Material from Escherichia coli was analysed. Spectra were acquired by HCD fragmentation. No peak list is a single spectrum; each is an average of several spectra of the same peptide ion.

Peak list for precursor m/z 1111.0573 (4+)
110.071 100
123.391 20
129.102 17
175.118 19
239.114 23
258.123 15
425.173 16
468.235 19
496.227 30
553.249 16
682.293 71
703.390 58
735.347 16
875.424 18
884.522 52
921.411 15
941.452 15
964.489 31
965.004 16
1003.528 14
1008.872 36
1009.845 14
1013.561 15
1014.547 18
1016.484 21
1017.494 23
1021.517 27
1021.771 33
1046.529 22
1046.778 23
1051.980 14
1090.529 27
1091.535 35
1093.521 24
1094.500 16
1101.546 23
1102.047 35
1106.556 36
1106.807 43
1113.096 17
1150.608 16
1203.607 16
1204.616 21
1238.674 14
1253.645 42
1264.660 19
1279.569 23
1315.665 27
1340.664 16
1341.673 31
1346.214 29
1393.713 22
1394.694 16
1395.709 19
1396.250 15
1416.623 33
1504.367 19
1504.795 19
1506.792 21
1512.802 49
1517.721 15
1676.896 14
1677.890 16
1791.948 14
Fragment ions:
Imm-H	110.07
y1-H2O+	129.10
TH internal	239.11
b2+	258.12
THGE internal	425.17
a4+	468.24
b4+	496.23
b5+	553.25
b6+	682.29
b16++	875.42
y7+	884.52
b26+++	941.45
y16++	965.00
y8+	1013.56
y17++	1014.55
y36++++	1021.52
y36++++ iso1	1021.77
y37++++	1046.78
b19++	1051.98
b10+	1094.50
precursor-H2O++++	1106.56
precursor-NH3++++	1106.81
y9+	1150.61
y21++	1238.67
y10+	1264.66
b12+	1279.57
y11+	1393.71
b37+++	1394.69
y24++	1396.25
b13+	1416.62
y26-NH3++	1504.80
y12+	1506.79
y14+	1676.90
y14+ iso1	1677.89
y15+	1791.95
Likeliest peptide: WATHGEPSEVNAHPHVSEHIVVVHN(deam)GIIENHEPLREELK, probability 0.98
Modified residues: deamidation on N25 | Calculated monoisotopic mass: 4440.1999 Da | Bonds covered: 24 of 38 | Stretches of unproven order: W1-A2, P7-V10, N11-A12, P14-H15, S17-E18, I20-V22, P33-E37, L38-K39